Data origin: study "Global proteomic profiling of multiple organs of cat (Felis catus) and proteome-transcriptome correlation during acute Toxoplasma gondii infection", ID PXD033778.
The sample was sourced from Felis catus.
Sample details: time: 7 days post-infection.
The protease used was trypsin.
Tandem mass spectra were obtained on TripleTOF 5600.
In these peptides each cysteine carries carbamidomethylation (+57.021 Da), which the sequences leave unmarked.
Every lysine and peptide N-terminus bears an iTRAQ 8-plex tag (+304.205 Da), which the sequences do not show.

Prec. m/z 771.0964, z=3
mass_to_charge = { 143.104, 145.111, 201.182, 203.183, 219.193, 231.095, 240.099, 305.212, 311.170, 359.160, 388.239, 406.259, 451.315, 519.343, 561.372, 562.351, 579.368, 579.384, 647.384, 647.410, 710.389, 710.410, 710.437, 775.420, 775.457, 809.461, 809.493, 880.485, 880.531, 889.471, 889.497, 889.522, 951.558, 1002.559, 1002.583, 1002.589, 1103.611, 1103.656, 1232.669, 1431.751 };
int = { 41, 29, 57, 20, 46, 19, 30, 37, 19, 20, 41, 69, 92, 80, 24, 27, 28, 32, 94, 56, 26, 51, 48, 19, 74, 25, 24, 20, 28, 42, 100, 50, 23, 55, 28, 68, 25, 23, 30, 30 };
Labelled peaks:
mz,ion
451.315,y(1)
579.384,y(2)
710.410,y(3)
809.493,y(4)
880.531,y(5)
951.558,y(6)
406.259,b(1)
519.343,b(2)
647.410,b(3)
775.457,b(4)
889.497,b(5)
1002.589,b(6)
1103.656,b(7)
1232.669,b(8)
1431.751,b(10)
562.351,y(2)-NH3
231.095,internal TE
305.212,cleaved tag
Leading candidate: TIQQNITEQAAVMQK
Reliability: confident
PTMs: only the fixed ones | Theoretical neutral mass: 2310.2827 Da | Intensity explained: 52% | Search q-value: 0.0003 | Protein: ubiquitinyl hydrolase 1 (VCPIP1, A0ABI7WDL8) | Protein positions: 717-731 | Organism: Felis catus | Measured neutral mass: 2310.267 Da | Order not fixed by the main ion series: none